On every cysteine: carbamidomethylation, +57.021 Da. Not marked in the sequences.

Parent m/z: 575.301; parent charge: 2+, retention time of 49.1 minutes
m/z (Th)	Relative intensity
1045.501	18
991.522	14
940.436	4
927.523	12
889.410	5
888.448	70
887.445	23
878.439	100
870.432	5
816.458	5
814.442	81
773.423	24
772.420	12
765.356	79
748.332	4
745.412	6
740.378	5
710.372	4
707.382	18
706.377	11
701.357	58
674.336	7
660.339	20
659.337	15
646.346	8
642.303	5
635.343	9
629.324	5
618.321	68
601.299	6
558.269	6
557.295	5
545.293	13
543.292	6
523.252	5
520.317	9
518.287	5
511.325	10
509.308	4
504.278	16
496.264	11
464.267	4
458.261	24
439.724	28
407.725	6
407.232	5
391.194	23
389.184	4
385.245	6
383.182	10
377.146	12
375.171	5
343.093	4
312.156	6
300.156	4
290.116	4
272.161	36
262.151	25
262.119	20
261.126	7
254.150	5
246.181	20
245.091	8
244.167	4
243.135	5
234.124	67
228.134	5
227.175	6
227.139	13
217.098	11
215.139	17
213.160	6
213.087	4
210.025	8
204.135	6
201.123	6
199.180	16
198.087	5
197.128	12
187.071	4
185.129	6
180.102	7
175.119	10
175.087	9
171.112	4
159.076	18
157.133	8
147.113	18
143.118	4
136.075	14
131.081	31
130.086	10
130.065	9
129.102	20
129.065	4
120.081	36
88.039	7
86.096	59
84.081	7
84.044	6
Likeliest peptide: SAILM(ox)NLESR (prob. 99%)
Modified residues: oxidation on M5
Elemental formula: C47H84N14O17S
Monoisotopic mass: 1148.5860 Da
Bond coverage: 8 of 9
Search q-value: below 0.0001
Protein match: Complex III subunit II (KIW84_070535, A0A9D4VI25)
Protein's organism: Pisum sativum
Neutral mass: 1148.587 Da
Order taken from the database: S1-A2
Labelled peaks: 175.12 = y(1) | 262.15 = y(2) | 391.19 = y(3) | 504.28 = y(4) | 618.32 = y(5) | 765.36 = y(6) | 383.18 = y(6)(2+) | 878.44 = y(7) | 439.72 = y(7)(2+) | 991.52 = y(8) | 496.26 = y(8)(2+) | 159.08 = b(2) | 272.16 = b(3) | 385.25 = b(4) | 888.45 = b(8) | 601.30 = y(5)-NH3 | 701.36 = y(6)-CH4SO | 748.33 = y(6)-NH3 | 814.44 = y(7)-CH4SO | 407.73 = y(7)-CH4SO(2+) | 927.52 = y(8)-CH4SO | 464.27 = y(8)-CH4SO(2+) | 254.15 = b(3)-H2O | 870.43 = b(8)-H2O | 131.08 = a(2) | 244.17 = a(3) | 157.13 = AI-CO internal | 185.13 = AI internal | 199.18 = IL-CO internal | 215.14 = LE-CO internal | 227.18 = IL internal | 228.13 = NL internal | 243.14 = LE internal | 261.13 = LM(ox) internal | 375.17 = LM(ox)N internal | 84.04 = immonium E-H2O | 86.10 = immonium L/I
Likely interfering peptide: NFDLNSPDVK, 2+, precursor 574.78. Ions: 147.11 = y(1) | 246.18 = y(2) | 262.12 = b(2) | 377.15 = b(3) | 458.26 = y(4) | 545.29 = y(5) | 659.34 = y(6) | 772.42 = y(7) | 887.45 = y(8)

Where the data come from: Sample from Lathyrus oleraceus. Sample conditions: material: chloroplast membrane fraction; extract: sucrose gradient membrane fraction, in-gel tryptic digest. Proteins were proteolysed with trypsin. Source instrument: Orbitrap Eclipse.